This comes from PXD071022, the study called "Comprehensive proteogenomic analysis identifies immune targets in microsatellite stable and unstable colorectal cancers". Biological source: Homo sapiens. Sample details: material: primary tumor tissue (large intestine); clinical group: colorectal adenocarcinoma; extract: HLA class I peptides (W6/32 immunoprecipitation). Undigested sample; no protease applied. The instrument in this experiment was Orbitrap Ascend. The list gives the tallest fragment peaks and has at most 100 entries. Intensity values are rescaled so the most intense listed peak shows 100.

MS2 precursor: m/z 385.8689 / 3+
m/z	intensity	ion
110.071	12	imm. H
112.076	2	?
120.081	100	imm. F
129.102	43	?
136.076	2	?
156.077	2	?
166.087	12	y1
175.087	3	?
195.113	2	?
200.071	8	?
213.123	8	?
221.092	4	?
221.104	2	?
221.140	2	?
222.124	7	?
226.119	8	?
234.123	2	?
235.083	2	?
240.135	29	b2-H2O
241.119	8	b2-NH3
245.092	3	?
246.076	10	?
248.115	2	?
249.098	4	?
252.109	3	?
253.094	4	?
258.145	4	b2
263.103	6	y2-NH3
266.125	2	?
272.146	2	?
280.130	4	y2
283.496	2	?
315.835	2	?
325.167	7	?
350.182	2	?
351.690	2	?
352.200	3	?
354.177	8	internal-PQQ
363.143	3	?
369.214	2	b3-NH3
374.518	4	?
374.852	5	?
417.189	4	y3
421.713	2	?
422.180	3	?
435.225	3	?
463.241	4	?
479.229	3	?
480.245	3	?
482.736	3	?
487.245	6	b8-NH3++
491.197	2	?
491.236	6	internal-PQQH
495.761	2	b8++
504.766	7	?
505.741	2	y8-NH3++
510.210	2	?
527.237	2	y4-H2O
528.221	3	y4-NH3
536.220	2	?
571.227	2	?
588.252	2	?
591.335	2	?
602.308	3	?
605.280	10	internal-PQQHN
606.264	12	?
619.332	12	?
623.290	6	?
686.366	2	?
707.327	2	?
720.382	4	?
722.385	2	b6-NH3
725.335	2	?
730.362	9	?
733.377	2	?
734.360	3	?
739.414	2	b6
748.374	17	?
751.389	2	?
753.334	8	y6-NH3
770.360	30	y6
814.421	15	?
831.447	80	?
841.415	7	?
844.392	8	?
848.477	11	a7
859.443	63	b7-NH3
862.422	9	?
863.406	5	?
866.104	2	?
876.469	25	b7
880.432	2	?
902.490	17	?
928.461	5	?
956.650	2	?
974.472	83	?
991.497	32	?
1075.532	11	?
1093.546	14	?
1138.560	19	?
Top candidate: KEKPQQHNF (very high, 99%)
Modified residues: none
Formula: C51H78N16O15
Calculated mass: 1154.5833 Da
Error: +1.4 ppm
Explained intensity: 38%
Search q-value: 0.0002
Taxon: Homo sapiens
Residues the ladder does not order: K1-E2, P4-Q6